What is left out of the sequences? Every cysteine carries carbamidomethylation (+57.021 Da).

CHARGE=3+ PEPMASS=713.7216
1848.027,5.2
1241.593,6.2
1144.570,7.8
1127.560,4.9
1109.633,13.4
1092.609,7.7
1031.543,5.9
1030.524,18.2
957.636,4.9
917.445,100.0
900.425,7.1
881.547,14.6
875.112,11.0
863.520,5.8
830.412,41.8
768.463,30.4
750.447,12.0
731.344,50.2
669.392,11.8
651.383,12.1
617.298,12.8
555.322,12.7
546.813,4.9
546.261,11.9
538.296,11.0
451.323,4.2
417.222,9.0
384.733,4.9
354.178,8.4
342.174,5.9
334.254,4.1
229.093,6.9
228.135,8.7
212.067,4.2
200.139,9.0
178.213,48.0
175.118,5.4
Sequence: EK[+114.0429]ALIVLNNLSVNAENQR
Probability correct: 99%
Formula: C90H155N29O31 | Theoretical neutral mass: 2138.1444 Da | Matched intensity: 81% | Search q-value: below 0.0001 | From protein: Armadillo repeat-containing X-linked protein 3 (ARMCX3, Q9UH62) | Location: 181-198 | Order not fixed by the main ion series: E1-I5, N16-Q17
Peak assignments:
1848.027,5.2 ?
1241.593,6.2 y11-NH3
1144.570,7.8 y10
1127.560,4.9 ?
1109.633,13.4 b9
1092.609,7.7 b9-NH3
1031.543,5.9 ?
1030.524,18.2 y9
957.636,4.9 ?
917.445,100.0 y8
900.425,7.1 y8-NH3
881.547,14.6 b7
875.112,11.0 ?
863.520,5.8 ?
830.412,41.8 y7
768.463,30.4 b6
750.447,12.0 b6-H2O
731.344,50.2 y6
669.392,11.8 b5
651.383,12.1 b5-H2O
617.298,12.8 y5
555.322,12.7 b9 2+
546.813,4.9 b9-NH3 2+
546.261,11.9 y4
538.296,11.0 b4-H2O
451.323,4.2 ?
417.222,9.0 y3
384.733,4.9 b6 2+
354.178,8.4 b2-H2O
342.174,5.9 ?
334.254,4.1 ?
229.093,6.9 int. NN
228.135,8.7 int. LN
212.067,4.2 ?
200.139,9.0 int. LN-CO
178.213,48.0 ?
175.118,5.4 y1

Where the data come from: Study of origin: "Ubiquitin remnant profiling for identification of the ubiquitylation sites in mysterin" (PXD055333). The specimen is from Homo sapiens. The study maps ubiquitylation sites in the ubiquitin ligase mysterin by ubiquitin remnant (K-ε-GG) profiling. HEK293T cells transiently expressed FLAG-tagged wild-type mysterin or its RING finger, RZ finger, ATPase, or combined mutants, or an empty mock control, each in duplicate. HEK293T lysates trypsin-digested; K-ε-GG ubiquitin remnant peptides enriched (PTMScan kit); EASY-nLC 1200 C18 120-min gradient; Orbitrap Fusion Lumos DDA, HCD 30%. Experimental condition: strain: HEK293T; material: cells; genotype: mysterin RING finger and ATPase mutant (H4014N/K2426A/K2775A) overexpression; extract: K-ε-GG ubiquitin remnant peptide enrichment. Cleavage enzyme: trypsin. Instrument: Orbitrap Fusion Lumos; fragmentation: HCD.